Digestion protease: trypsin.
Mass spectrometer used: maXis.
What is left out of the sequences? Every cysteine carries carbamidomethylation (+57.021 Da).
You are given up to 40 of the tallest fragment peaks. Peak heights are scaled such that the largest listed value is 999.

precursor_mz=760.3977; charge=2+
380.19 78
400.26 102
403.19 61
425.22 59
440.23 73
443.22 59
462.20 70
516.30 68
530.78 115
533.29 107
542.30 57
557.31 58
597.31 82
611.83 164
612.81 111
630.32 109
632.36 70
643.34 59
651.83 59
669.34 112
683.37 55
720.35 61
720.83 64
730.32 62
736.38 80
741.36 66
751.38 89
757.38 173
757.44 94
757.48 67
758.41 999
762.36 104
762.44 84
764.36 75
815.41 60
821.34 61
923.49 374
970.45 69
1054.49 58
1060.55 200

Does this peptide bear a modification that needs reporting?
No modifications to list.

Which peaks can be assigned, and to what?
425.22: y8-NH3++; 530.78: y10++; 533.29: y5+; 597.31: b5+; 630.32: y12++; 632.36: y6+; 651.83: b12++; 741.36: b7+; 923.49: y9+; 1060.55: y10+

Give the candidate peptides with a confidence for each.
FIAQHGSFVSDLAK
Reliability: almost certain, 99%